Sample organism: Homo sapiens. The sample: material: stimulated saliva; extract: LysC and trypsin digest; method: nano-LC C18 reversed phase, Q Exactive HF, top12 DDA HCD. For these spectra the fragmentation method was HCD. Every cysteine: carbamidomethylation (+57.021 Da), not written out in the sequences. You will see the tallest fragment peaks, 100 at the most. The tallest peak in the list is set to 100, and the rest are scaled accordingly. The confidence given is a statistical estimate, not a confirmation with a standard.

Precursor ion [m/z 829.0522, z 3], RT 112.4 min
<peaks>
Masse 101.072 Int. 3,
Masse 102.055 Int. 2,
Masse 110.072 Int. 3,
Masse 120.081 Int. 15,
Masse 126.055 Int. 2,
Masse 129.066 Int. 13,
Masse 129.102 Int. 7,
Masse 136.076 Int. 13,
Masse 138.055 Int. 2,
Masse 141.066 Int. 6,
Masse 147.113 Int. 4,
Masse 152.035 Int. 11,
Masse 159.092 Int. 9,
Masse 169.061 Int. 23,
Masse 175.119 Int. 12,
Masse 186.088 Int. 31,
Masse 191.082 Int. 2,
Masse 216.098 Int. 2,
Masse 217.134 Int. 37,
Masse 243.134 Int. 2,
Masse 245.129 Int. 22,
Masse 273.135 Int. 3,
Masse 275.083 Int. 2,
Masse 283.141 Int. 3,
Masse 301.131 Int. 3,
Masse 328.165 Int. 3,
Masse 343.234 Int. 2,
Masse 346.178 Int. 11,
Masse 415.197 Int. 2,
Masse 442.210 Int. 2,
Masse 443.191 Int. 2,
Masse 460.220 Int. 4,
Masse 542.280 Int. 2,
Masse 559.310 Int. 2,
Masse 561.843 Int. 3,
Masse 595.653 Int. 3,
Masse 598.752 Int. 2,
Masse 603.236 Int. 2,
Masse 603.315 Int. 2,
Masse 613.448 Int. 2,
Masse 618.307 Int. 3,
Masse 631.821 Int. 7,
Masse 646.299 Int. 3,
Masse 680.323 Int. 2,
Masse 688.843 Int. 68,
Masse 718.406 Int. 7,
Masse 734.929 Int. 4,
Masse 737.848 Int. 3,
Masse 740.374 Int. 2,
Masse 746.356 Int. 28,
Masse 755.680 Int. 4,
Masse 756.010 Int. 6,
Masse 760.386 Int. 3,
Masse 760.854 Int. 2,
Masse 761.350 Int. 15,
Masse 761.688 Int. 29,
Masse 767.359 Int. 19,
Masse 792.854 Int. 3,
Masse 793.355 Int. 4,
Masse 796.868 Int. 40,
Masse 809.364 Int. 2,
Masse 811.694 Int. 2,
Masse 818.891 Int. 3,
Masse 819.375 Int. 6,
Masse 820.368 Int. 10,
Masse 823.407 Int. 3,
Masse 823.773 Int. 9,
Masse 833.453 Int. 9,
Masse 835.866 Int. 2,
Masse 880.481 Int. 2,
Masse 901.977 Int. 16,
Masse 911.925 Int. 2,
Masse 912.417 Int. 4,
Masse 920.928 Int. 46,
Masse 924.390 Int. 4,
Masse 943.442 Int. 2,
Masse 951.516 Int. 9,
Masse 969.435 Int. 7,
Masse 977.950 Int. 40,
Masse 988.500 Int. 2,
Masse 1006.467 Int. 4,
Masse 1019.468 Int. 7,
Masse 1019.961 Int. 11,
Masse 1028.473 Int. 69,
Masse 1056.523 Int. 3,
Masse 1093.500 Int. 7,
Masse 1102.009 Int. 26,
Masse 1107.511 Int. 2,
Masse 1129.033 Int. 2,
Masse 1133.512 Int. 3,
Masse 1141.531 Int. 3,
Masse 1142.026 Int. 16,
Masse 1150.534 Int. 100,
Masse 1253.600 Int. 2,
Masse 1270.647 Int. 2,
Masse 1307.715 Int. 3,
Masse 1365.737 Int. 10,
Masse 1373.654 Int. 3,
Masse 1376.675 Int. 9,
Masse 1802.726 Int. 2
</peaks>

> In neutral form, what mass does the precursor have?
2484.135 Da, calculated as (m/z − 1.00728) × 3.

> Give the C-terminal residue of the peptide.
The residue is arginine (R).

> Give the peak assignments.
y1 +R 175.119
y5 559.310
y11++ 603.315
y12++ +G 631.821
y13 +N 1376.675
y13++ 688.843
y14++ +D 746.356
y16++ +WY 920.928
y17++ +N 977.950
y18++ +T 1028.473
y19++ +F 1102.009
y20++ +P 1150.534
y20+++ 767.359
b2 +GQ 186.088
b3 +P 283.141
y4-NH3++ 243.134
y5-NH3 542.280
y7-NH3 760.386
y13-NH3++ 680.323
y14-NH3++ 737.848
y15-H2O++ 818.891
y15-NH3++ 819.375
y16-H2O++ 911.925
y16-NH3++ 912.417
y17-NH3++ 969.435
y18-H2O++ 1019.468
y18-NH3++ 1019.961
y19-NH3++ 1093.500
y20-H2O++ 1141.531
y20-NH3++ 1142.026
b2-NH3 169.061
internal-TN 216.098
internal-PF-CO 217.134
internal-PF 245.129
internal-NW-CO 273.135
internal-NW 301.131
internal-PFT-H2O 328.165
internal-PFT 346.178
internal-PFTN 460.220
internal-PFTNW 646.299
internal-PFTNWY 809.364
imm Q 101.072
imm F 120.081
imm Y 136.076
imm W 159.092

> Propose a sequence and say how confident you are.
1. GQPFTNWYDNGSNQVAFGRGNR 99%